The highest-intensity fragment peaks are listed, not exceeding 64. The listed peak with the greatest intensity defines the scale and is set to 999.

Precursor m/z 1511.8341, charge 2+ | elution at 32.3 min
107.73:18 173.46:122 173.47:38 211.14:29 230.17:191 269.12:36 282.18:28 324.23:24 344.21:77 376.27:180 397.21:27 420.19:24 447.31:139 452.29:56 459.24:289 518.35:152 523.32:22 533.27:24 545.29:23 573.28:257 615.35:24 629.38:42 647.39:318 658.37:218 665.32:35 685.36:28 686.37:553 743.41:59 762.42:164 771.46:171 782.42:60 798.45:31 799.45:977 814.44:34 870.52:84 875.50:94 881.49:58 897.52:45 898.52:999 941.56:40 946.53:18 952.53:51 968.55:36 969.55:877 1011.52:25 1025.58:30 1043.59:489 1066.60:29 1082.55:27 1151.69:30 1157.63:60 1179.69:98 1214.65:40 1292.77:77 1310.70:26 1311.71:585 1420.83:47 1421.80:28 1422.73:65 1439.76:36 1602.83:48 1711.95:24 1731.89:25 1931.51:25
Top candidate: (tmt)-NDNLLVAPLIQYQPGNPALDEAAK(tmt)
Confidence: 99%
Runners-up: none
Chemical formula: C130[13C]8H222N32[15N]2O41
Explained intensity: 93%
Bonds covered: 23 of 23
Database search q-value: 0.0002
Protein match: Putative FAD binding protein (CTHT_0046740, G0S9Q6)
Location: 425-448
Taxon: Chaetomium thermophilum
Residues the ladder does not order: none
Peak annotations: 376.27 y1, 447.31 y2, 518.35 y3, 647.39 y4, 762.42 y5, 875.50 y6, 946.53 y7, 1043.59 y8, 1157.63 y9, 1214.65 y10, 1311.71 y11, 1439.76 y12, 1602.83 y13, 344.21 b1, 459.24 b2, 573.28 b3, 686.37 b4, 799.45 b5, 898.52 b6, 969.55 b7, 1066.60 b8, 1179.69 b9, 1292.77 b10, 1420.83 b11, 1711.95 b13, 629.38 y4-H2O, 1025.58 y8-H2O, 1422.73 y12-NH3, 782.42 b5-NH3, 881.49 b6-NH3, 952.53 b7-NH3, 545.29 a3, 658.37 a4, 771.46 a5, 870.52 a6, 941.56 a7, 1151.69 a9, 211.14 int(PL), 269.12 int(PGN), 282.18 int(APL), 324.23 int(PLI), 397.21 int(PALD), 420.19 int(QYQ), 452.29 int(PLIQ), 533.27 int(IQYQ), 615.35 int(PLIQY), 743.41 int(PLIQYQ), 230.17 whole tag

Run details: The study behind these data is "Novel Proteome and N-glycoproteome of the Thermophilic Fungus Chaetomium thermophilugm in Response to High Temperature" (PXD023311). Sample source (organism): Thermochaetoides thermophila. The sample: strain: CGMCC 3.17990; material: mycelium; medium: CCM medium; time: 3 days growth; temperature: 30, 50 and 55 °C mixed in one TMT set; fraction: 3. Digestion was done with trypsin. Run on Q Exactive Plus, fragmented with HCD.